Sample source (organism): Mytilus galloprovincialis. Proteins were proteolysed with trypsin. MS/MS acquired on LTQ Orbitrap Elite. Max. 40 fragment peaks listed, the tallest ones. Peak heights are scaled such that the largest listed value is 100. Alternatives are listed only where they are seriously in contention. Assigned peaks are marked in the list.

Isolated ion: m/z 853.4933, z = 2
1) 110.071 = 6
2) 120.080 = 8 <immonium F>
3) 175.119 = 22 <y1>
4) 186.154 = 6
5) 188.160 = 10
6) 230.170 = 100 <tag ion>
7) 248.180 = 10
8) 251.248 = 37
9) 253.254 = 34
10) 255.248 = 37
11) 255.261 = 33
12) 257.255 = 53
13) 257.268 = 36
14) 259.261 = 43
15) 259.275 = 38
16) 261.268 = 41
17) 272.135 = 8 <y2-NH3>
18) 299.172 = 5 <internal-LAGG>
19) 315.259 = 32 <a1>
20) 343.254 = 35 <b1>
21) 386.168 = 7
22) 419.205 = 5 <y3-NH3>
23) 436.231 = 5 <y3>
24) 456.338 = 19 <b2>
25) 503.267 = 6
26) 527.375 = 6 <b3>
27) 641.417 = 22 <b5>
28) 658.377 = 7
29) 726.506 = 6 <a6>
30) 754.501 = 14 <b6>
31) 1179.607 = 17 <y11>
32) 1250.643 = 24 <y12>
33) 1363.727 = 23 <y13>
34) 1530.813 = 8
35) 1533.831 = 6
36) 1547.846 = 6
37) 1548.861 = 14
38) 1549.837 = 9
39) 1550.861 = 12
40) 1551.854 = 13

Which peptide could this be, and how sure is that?
(+229.16)-LLAGGISNTTIFNR
ID confidence: confident

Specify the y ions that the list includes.
y1, y3, y11, y12 and y13.

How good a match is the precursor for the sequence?
The m/z should be 853.4936 in theory, so the error is -0.3 ppm.

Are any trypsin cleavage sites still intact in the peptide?
No missed sites.

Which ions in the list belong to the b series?
b1, b2, b3, b5 and b6.